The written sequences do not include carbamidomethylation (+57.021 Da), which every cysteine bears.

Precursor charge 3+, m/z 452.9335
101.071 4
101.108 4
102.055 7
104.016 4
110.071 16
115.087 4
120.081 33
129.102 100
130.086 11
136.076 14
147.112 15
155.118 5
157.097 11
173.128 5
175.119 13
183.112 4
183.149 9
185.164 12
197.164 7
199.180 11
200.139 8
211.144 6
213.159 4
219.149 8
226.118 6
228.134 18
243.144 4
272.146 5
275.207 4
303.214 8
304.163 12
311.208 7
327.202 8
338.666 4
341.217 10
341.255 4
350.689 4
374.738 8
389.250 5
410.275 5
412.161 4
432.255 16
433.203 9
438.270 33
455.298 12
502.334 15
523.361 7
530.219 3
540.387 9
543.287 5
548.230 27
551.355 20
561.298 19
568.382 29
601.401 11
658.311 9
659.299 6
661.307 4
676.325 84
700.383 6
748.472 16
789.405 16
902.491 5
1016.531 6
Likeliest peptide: KVINLIDEERK
Estimated confidence: 99%
Calculated mass: 1355.7773 Da | Backbone bonds with an ion: 8 of 10
Peaks accounted for:
- y1, 147.112
- y2, 303.214
- y3, 432.255
- y4, 561.298
- y5, 676.325
- y5²⁺, 338.666
- y6, 789.405
- y7, 902.491
- y8, 1016.531
- b3, 341.255
- b4, 455.298
- b5, 568.382
- y1-H2O, 129.102
- y1-NH3, 130.086
- y4-H2O, 543.287
- y4-H2O²⁺, 272.146
- y5-H2O, 658.311
- y5-NH3, 659.299
- b2-NH3, 211.144
- b4-NH3, 438.270
- b4-H2O²⁺, 219.149
- b5-NH3, 551.355
- a1, 101.108
- a5, 540.387
- int. VI-CO, 185.164
- int. IN-CO, 200.139
- int. VI, 213.159
- int. IN, 228.134
- int. VIN, 327.202
- int. INL, 341.217
- int. DEER, 530.219
- immonium E, 102.055

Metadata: Taxon: Homo sapiens. Sample details: material: ejaculated spermatozoa. Proteins were digested with trypsin. For these spectra the fragmentation method was HCD.